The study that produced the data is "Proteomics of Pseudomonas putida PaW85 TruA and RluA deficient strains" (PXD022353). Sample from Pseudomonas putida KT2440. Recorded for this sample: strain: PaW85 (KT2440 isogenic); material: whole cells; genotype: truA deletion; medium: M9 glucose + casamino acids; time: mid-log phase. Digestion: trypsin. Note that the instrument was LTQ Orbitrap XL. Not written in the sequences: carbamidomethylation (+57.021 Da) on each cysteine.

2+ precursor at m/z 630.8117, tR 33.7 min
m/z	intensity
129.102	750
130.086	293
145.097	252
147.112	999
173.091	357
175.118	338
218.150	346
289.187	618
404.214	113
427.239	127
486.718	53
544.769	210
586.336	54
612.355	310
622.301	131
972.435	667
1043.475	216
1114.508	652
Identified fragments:
147.112: y1 +K
218.150: y2 +A
289.187: y3 +A
404.214: y4 +D
544.769: y10²⁺
173.091: b2 +TA
972.435: b9
486.718: b9²⁺
1043.475: b10 +A
1114.508: b11 +A
129.102: y1-H2O
130.086: y1-NH3
145.097: a2
622.301: precursor-NH3²⁺
Likeliest peptide: TAAEQRAEDAAK [0.90]
Chemical formula: C50H85N17O21
Theoretical neutral mass: 1259.6106 Da
Precursor error: -1.4 ppm
Backbone bonds with an ion: 5 of 11
Protein: Cytochrome c domain-containing protein (PP_4289, Q88F11)
Measured neutral mass: 1259.609 Da
Stretches of unproven order: T1-A2, A3-E8